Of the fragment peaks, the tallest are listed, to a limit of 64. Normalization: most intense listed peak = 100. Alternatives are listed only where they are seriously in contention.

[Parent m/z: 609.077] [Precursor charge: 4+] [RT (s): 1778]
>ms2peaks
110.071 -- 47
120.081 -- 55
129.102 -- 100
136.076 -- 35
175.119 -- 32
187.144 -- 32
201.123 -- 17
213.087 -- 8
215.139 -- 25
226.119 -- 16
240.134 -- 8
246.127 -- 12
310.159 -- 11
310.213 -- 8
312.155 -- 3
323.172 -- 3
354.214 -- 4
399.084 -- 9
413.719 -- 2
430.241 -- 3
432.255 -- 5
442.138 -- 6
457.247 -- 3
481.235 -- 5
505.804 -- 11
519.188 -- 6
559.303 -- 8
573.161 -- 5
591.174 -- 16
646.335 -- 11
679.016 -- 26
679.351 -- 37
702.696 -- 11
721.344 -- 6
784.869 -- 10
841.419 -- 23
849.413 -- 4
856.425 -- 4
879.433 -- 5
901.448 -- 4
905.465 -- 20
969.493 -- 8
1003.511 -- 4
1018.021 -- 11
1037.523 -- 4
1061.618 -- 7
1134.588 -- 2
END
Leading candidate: ITIAPQKLQVEQEENRFSFR
Est. probability: 90%
Competing matches: none found
Mods: none; Backbone bonds with an ion: 9 of 19; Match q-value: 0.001; Taxon: Homo sapiens; Measured neutral mass: 2432.279 Da
Peak labels: 120.081 (immonium F) | 679.351 (y16^3 M+1) | 175.119 (y1) | 187.144 (a2) | 679.016 (y16^3) | 215.139 (b2) | 841.419 (y13^2) | 905.465 (y14^2) | 1018.021 (y16^2) | 702.696 (y17^3) | 784.869 (y12^2) | 310.213 (b3-H2O) | 969.493 (y15^2) | 354.214 (int PQK) | 413.719 (y6^2)

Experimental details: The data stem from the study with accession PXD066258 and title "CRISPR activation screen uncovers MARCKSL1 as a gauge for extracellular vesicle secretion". Derived from Homo sapiens. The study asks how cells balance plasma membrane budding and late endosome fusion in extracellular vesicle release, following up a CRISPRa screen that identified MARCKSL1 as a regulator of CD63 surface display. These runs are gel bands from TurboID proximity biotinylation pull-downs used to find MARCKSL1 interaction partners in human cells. TurboID streptavidin pull-down gel bands; reduction, alkylation, in-gel trypsin digestion. Enzymatic digestion was performed using trypsin. The fragments were produced by HCD.